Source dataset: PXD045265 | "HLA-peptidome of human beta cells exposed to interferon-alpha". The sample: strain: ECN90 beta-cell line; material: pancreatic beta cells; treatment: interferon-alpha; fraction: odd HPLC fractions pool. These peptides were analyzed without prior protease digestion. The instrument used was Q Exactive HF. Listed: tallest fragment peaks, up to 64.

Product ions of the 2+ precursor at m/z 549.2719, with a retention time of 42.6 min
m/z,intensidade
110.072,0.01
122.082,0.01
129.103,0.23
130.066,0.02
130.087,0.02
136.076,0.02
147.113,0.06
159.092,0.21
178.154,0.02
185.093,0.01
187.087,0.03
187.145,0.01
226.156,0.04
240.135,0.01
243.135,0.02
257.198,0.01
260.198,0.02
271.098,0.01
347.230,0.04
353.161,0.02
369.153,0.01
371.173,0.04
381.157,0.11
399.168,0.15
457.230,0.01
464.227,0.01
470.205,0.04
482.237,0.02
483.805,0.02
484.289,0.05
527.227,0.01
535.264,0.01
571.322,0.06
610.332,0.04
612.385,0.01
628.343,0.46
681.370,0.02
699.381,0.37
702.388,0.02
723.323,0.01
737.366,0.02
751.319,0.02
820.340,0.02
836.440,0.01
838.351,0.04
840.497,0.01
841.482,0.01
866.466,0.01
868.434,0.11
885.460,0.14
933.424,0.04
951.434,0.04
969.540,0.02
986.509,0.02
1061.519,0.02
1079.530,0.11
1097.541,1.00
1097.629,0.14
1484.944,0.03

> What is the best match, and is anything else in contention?
(-17.03)-QTWAGSHSLK
Probability correct: 99%
Next best: none in contention

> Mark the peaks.
imm. H: 110.072
y1-H2O: 129.103
y1-NH3: 130.087
y1: 147.113
imm. W: 159.092
a2: 185.093
y2: 260.198
y3: 347.230
int. GSHS: 369.153
a3: 371.173
b3-H2O: 381.157
b3: 399.168
b4: 470.205
y4: 484.289
b5: 527.227
y5: 571.322
y6-H2O: 610.332
y6: 628.343
y7-H2O: 681.370
y7: 699.381
a7: 723.323
b7: 751.319
b8-H2O: 820.340
b8: 838.351
y8-NH3: 868.434
y8: 885.460
b9-H2O: 933.424
b9: 951.434
y9: 986.509
precursor: 1097.541

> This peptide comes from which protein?
HLA class I histocompatibility antigen, alpha chain E (HLA-E, P13747), residues 18 to 27.

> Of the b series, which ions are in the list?
b3, b4, b5, b7, b8 and b9.